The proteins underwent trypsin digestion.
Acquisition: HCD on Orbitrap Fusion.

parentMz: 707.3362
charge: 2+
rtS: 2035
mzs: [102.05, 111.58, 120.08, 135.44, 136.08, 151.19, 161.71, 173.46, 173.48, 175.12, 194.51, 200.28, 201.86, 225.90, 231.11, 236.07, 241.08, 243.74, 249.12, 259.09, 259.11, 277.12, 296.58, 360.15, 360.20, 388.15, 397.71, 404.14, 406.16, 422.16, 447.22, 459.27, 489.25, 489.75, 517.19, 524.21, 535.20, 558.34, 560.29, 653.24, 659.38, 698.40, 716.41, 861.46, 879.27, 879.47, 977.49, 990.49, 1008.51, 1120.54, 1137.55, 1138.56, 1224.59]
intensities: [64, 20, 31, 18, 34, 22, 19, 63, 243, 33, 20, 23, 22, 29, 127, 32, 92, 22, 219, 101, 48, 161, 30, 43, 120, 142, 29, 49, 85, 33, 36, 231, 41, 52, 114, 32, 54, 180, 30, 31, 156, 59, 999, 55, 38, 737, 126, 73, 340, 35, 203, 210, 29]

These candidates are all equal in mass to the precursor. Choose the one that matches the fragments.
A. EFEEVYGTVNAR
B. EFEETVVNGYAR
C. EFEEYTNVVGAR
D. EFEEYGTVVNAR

Answer: D
Matched fragment ions of the b and y series: 9 for A, 7 for B, 8 for C and 12 for D.

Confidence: confident, 99%
Peak labels:
y1	175.12
y3	360.20
y4	459.27
y5	558.34
y6	659.38
y7	716.41
y8	879.47
y9	1008.51
y10	1137.55
b2	277.12
b3	406.16
b4	535.20
y7-H2O	698.40
y8-H2O	861.46
y9-H2O	990.49
b2-H2O	259.11
b3-H2O	388.15
b4-H2O	517.19
a1	102.05
a2	249.12
int EE-H2O	241.08
int EE	259.09
int EEY-H2O	404.14
int EEY	422.16
immonium F	120.08
immonium Y	136.08
y10 isotope	1138.56